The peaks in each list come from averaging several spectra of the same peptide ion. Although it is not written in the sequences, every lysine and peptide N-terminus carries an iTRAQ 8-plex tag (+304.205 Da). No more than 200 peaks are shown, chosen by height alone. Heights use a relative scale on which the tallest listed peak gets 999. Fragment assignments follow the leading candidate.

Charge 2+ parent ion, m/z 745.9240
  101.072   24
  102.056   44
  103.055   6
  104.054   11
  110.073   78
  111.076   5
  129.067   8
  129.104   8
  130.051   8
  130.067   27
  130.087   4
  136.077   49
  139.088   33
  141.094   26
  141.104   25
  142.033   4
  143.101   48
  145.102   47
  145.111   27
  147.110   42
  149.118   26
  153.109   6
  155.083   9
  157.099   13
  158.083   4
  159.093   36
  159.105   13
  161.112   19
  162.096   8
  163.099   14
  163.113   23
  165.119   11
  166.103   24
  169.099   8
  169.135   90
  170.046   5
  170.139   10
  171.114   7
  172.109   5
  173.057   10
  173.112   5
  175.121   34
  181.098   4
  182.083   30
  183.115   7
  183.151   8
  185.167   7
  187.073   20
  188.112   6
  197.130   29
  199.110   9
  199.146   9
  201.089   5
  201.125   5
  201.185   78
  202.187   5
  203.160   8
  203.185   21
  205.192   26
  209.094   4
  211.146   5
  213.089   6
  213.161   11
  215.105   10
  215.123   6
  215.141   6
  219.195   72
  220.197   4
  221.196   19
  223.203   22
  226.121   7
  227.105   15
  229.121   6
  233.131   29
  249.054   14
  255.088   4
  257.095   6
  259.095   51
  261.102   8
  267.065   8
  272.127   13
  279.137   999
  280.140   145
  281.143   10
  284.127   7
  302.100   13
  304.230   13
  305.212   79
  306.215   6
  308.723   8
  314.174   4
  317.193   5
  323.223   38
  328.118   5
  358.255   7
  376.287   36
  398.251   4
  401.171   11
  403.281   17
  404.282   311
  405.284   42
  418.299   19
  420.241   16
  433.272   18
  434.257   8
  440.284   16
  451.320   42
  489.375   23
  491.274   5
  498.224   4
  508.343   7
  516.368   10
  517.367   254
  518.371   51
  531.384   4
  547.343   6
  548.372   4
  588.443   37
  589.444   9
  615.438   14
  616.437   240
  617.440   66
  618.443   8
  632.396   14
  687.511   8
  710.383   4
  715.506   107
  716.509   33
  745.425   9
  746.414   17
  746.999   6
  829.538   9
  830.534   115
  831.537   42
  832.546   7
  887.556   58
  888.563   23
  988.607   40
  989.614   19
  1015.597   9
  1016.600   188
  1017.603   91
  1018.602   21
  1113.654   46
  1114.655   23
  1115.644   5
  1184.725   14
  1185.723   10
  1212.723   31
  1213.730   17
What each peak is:
- y1+ +Y, 182.083
- y2+ +P, 279.137
- b1+ +V, 404.282
- b2+ +L, 517.367
- b3+ +V, 616.437
- b4+ +V, 715.506
- b5+ +D, 830.534
- b6+ +G, 887.556
- b7+ +E, 1016.600
- b8+ +P, 1113.654
- b9+ +V, 1212.723
- a1+, 376.287
- a2+, 489.375
- a3+, 588.443
- a4+, 687.511
- a7+, 988.607
- a9+, 1184.725
- internal-PV-CO, 169.135
- internal-DG, 173.057
- internal-LV-CO, 185.167
- internal-GE, 187.073
- internal-PV, 197.130
- internal-EP-CO, 199.110
- internal-VV, 199.146
- internal-EP-H2O, 209.094
- internal-LV, 213.161
- internal-VD, 215.105
- internal-EP, 227.105
- internal-VDG, 272.127
- internal-GEP, 284.127
- internal-DGE, 302.100
- internal-VVD, 314.174
- internal-VDGE, 401.171
- E immonium, 102.056
- Y immonium, 136.077
- tag ion, 305.212
- internal-PV-CO M+1, 170.139
- y2+ M+1, 280.140
- y2+ M+2, 281.143
- tag ion M+1, 306.215
- b1+ M+1, 405.284
- b2+ M+1, 518.371
- a3+ M+1, 589.444
- b3+ M+1, 617.440
- b3+ M+2, 618.443
- b4+ M+1, 716.509
- b5+ M+1, 831.537
- b5+ M+2, 832.546
- b6+ M+1, 888.563
- a7+ M+1, 989.614
- b7+ M+1, 1017.603
- b7+ M+2, 1018.602
- b8+ M+1, 1114.655
- b8+ M+2, 1115.644
- a9+ M+1, 1185.723
- b9+ M+1, 1213.730
ID: VLVVDGEPVPY [high, 99%]
Molecular formula: C63[13C]7H111N14[15N]O20
Intensity explained: 71%
Cleavages seen: 10 of 10
Species: Escherichia coli
Order not fixed by the main ion series: none

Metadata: In terms of species, the sample is from Escherichia coli. Fragmentation by HCD.